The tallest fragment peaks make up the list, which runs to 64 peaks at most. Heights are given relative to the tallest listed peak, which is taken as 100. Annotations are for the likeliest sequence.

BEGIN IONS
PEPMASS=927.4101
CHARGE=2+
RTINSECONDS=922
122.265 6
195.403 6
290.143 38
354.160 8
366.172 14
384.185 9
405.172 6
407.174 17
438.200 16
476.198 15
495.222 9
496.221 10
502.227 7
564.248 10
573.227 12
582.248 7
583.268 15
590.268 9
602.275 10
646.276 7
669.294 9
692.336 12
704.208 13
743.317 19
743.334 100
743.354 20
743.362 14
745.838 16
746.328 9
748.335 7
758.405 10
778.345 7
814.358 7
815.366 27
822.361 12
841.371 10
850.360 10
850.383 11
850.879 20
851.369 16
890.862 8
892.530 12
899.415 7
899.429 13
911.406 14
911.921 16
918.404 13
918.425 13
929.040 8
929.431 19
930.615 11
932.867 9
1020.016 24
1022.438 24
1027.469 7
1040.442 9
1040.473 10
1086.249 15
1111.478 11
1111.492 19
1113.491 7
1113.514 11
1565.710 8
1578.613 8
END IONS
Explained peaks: 290.143: y2; 405.172: y3; 502.227: y4; 646.276: y6; 743.334: y7; 814.358: y8; 850.383: y17²⁺; 366.172: b5; 495.222: b6; 582.248: b7; 669.294: b8; 911.406: b10; 1040.442: b11; 1111.492: b12; 841.371: y17-H2O²⁺; 564.248: b7-H2O; 1022.438: b11-H2O; 918.404: prec-H2O²⁺; 438.200: int. PGPGE; 850.879: y17²⁺+i
Peptide call: GPGPGESSELEAPGSPDDR [0.98]
Modified residues: none
Chemical formula: C75H116N22O33
Calculated monoisotopic mass: 1852.8075 Da
Intensity explained: 40%
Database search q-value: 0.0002
Taxon: Mus musculus
Measured neutral mass: 1852.806 Da
Residues whose order the peaks leave open: G1-P2, G3-G5, E9-L10, G14-S15, D18-R19

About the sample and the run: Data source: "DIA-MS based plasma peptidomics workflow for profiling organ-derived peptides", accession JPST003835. Sampled organism(s): Mus musculus. Conditions of this sample: material: kidney; extract: endogenous peptide extract. Peptides analyzed as is, no protease digest. Spectra from timsTOF HT.